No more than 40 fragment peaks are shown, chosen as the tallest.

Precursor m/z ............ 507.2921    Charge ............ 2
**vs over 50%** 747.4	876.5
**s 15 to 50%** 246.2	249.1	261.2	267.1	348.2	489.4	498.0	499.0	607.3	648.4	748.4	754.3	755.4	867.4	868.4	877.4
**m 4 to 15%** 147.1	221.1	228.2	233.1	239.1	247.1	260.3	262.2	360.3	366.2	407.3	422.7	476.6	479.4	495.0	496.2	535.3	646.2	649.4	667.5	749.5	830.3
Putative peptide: HEVLQFLK (confidence 0.99)
Bonds covered: 7 of 7
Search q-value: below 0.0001
Observed mass: 1012.570 Da
Peak annotations: y1 (147.1), a2 (239.1), b2-H2O (249.1), y2 (260.3), b2 (267.1), b3-H2O (348.2), b3 (366.2), y3 (407.3), b4 (479.4), y4 (535.3), b5 (607.3), y5 (648.4), y5 iso1 (649.4), y6 (747.4), y6 iso1 (748.4), b6 (754.3), b6 iso1 (755.4), b7 (867.4), b7 iso1 (868.4), y7 (876.5), y7 iso1 (877.4)

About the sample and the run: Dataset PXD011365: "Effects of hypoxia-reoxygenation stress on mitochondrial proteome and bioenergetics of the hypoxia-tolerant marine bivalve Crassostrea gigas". This one is from Magallana gigas. Conditions of this sample: material: gill mitochondria; extract: phosphoprotein-enriched mitochondrial proteins. Enzyme used for proteolysis: trypsin. The fragment scans are low resolution (about ±0.5 m/z).